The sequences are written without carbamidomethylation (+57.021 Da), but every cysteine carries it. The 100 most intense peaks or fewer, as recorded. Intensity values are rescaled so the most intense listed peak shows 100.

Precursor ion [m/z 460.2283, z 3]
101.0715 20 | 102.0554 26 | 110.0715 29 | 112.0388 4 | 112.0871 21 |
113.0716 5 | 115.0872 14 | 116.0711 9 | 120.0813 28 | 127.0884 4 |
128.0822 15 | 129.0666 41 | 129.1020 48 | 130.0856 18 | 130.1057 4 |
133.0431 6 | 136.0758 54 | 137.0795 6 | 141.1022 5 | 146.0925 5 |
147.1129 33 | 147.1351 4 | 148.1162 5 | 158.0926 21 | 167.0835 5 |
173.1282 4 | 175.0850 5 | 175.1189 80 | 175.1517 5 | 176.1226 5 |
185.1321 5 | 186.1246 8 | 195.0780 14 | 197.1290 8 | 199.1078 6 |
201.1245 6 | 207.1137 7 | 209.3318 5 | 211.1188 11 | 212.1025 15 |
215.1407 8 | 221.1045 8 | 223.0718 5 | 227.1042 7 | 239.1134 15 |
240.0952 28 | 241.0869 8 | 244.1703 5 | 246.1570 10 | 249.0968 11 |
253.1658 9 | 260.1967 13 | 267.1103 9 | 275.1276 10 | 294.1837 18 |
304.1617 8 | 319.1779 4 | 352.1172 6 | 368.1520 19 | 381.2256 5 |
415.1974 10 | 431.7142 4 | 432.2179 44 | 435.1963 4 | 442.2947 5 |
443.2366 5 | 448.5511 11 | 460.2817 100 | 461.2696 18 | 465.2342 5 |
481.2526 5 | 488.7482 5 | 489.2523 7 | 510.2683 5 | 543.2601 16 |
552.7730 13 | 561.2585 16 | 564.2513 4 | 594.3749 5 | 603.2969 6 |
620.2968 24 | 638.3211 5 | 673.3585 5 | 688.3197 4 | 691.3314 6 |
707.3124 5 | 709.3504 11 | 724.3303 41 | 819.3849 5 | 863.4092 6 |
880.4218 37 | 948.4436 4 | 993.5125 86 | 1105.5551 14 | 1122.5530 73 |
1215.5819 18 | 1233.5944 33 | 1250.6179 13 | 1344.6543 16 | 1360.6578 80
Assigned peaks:
175.1189	y1
304.1617	y2
432.2179	y3
561.2585	y4
724.3303	y5
880.4218	y6
993.5125	y7
1122.5530	y8
1250.6179	y9
158.0926	y1-NH3
415.1974	y3-NH3
543.2601	y4-H2O
707.3124	y5-NH3
863.4092	y6-NH3
431.7142	y6-H2O++
488.7482	y7-NH3++
552.7730	y8-H2O++
1233.5944	y9-NH3
239.1134	b2-H2O
240.0952	b2-NH3
368.1520	b3-H2O
638.3211	b5-NH3
319.1779	b5-H2O++
465.2342	b7-H2O++
101.0715	a1
102.0554	imm. E
112.0871	imm. R-NH3
136.0758	imm. Y
137.0795	imm. Y 13C
176.1226	y1 13C
Interpretation: QQELRYEQER (0.99)
Modifications: none | Precursor error: -0.4 ppm | Protein's organism: Rattus norvegicus | Neutral mass: 1377.663 Da

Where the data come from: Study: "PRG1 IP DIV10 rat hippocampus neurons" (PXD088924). organism=Rattus norvegicus. Neurons lysed in NP-40 buffer; overnight immunoprecipitation with anti-PRG1 or IgG isotype control, protein A/G beads, Laemmli elution, SDS-PAGE; LC-MS/MS on Q Exactive HF-X. Experimental condition: material: primary hippocampal neurons, immunoprecipitate; time: 10 days in vitro. Proteolytic enzyme: trypsin. Instrument | Q Exactive HF-X. Fragment m/z values are singly charged equivalents where a charge could be assigned, and as recorded otherwise.